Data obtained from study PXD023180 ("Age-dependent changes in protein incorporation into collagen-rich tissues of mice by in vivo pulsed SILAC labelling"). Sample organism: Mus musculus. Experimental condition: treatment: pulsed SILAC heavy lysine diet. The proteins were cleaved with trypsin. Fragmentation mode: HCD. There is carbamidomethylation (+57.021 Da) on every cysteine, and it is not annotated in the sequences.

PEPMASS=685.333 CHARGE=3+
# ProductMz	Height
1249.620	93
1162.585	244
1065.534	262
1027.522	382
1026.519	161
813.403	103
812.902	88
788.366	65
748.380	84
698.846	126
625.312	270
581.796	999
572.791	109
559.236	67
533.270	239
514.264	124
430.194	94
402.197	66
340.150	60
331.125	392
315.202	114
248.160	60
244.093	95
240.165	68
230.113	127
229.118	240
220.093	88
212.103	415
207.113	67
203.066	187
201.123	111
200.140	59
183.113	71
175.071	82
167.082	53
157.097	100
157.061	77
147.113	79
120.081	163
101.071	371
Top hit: SDQVEVFSPPGSDRASFTK
Confidence in the match: firm
Chemical formula: C89H136N24O32 | Calculated monoisotopic mass: 2052.9752 Da | Share of listed intensity explained: 69% | Bond coverage: 10 of 18 | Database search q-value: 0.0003 | Protein's organism: Mus musculus | Neutral mass: 2052.977 Da | Peptide ends: one end was not made by the enzyme | Order taken from the database: S1-D2, P10-F17
Matched peaks: y11++ (581.796) | b3+ (331.125) | Imm-Q (101.071) | y12++ (625.312) | y10+ (1065.534) | y11+ (1162.585) | internal VE (229.118) | y10++ (533.270) | b2+ (203.066) | Imm-F (120.081) | y13++ (698.846) | internal VE-CO (201.123) | y11-H2O++ (572.791) | y15++ isotope (813.403) | internal DQ (244.093) | b4+ (430.194) | y12+ (1249.620) | y15++ (812.902) | y14++ (748.380) | a2+ (175.071) | y1+ (147.113) | b5+ (559.236) | a4+ (402.197) | y2+ (248.160)